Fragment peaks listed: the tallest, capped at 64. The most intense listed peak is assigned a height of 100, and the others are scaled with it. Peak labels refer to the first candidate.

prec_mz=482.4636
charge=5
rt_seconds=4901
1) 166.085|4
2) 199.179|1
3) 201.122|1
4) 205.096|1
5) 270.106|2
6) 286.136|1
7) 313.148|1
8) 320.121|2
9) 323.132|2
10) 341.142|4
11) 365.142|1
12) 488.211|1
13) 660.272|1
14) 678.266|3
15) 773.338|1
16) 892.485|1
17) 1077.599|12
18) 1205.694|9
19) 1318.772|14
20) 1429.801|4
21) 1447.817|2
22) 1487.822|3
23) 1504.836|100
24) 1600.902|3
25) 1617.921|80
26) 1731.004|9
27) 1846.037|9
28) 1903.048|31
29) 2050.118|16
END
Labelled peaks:
892.485,y8
1077.599,y10 +GK
1205.694,y11 +K
1318.772,y12 +L
1447.817,y13 +E
1504.836,y14 +G
1617.921,y15 +I
1731.004,y16 +I
1846.037,y17 +D
1903.048,y18 +G
2050.118,y19 +F
678.266,b7
1429.801,y13-H2O
1487.822,y14-NH3
1600.902,y15-NH3
270.106,b3-H2O
341.142,b4-H2O
488.211,b5-H2O
773.338,b8-H2O
205.096,FG internal
286.136,GDI internal
320.121,FGD internal
Best match: EASAFGDIIGELKGKGLGGRMRF-[-0.9840] (99%)
Modifications: amidation on the C-terminus; Monoisotopic mass: 2407.2794 Da; Explained intensity: 96%; Backbone bonds with an ion: 11 of 22; Species: Caenorhabditis elegans; Observed mass: 2407.282 Da; Order taken from the database: E1-A4, G14-K15, G16-F23

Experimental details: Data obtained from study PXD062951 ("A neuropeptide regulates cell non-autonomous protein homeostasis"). The sample under study is from Caenorhabditis elegans. Sample conditions: material: whole worms (adult hermaphrodites); time: day 2 of adulthood; medium: liquid culture with E. coli OP50; extract: methanol/water/acetic acid peptide extract, delipidated, size-excluded, C18 desalted. Digestion enzyme: none used. Instrument for these spectra: Q Exactive.